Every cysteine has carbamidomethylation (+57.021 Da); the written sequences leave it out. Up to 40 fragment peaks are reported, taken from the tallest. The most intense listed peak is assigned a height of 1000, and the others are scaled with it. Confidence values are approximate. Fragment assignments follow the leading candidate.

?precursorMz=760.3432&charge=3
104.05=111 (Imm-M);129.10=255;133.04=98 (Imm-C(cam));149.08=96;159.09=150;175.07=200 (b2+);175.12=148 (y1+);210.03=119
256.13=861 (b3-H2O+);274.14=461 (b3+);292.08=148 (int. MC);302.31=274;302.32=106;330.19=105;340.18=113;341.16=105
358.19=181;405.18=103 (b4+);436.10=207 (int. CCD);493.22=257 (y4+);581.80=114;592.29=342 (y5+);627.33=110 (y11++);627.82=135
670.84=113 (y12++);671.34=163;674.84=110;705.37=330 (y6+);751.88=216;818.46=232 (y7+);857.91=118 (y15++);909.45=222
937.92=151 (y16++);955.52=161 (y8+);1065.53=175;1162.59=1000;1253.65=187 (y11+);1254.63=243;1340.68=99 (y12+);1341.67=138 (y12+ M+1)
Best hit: SSVMCCDVSPSNHLIVTGCR (confidence 99%)
Modified residues: only the fixed ones
Elemental formula: C90H151N29O32S4
Neutral mass: 2278.008 Da

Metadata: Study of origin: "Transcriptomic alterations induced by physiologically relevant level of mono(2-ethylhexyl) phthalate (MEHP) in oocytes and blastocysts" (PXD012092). Sample organism: Bos taurus. Experimental condition: material: in vitro matured oocytes (pool of 200). Digestion of the proteins employed trypsin. The experiment used Q Exactive as its mass spectrometer.